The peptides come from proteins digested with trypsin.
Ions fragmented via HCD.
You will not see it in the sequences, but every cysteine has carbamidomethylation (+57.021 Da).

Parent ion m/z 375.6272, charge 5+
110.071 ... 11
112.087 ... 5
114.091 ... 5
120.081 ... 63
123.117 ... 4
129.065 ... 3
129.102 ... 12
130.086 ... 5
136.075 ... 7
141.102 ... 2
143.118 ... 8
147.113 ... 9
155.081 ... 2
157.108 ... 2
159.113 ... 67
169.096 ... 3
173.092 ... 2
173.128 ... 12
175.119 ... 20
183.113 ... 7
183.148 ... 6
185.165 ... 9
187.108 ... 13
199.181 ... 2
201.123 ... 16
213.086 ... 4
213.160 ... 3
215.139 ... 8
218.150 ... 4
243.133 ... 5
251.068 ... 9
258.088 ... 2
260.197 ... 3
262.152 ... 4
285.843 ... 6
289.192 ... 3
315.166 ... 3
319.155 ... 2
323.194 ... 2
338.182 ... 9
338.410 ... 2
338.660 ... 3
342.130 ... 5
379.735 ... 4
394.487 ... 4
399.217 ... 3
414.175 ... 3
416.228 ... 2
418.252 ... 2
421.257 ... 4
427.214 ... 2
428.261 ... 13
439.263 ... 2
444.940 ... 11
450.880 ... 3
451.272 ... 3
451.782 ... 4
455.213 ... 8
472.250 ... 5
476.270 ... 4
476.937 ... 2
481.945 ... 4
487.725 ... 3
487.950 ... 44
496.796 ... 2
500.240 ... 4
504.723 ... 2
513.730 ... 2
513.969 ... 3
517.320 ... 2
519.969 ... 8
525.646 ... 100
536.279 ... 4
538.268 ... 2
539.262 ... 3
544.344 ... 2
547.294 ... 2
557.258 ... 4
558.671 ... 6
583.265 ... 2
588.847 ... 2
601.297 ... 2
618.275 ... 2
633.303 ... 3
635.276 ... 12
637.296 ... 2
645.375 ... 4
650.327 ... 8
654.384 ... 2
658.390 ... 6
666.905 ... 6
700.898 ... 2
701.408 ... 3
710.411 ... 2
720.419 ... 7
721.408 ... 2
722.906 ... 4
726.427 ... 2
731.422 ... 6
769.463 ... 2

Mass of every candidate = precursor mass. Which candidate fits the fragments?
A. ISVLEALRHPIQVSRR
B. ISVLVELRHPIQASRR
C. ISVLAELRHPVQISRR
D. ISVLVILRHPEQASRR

Answer: A (ISVLEALRHPIQVSRR).

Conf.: 99%
Annotation:
* 175.12 = y1
* 418.25 = y3
* 517.32 = y4
* 645.38 = y5
* 323.19 = y5(2+)
* 379.74 = y6(2+)
* 428.26 = y7(2+)
* 285.84 = y7(3+)
* 496.80 = y8(2+)
* 421.26 = y10(3+)
* 666.91 = y11(2+)
* 444.94 = y11(3+)
* 731.42 = y12(2+)
* 487.95 = y12(3+)
* 525.65 = y13(3+)
* 558.67 = y14(3+)
* 201.12 = b2
* 157.11 = y1-18
* 658.39 = y11-17(2+)
* 722.91 = y12-17(2+)
* 183.11 = b2-18
* 720.42 = b13-17(2+)
* 173.13 = a2
* 159.11 = int(SV-28)
* 169.10 = int(SV-18)
* 185.17 = int(VL-28)
* 187.11 = int(SV)
* 213.16 = int(VL)
* 215.14 = int(LE-28)
* 243.13 = int(LE)
* 315.17 = int(QVS)
* 110.07 = H immonium
* 112.09 = R-17 immonium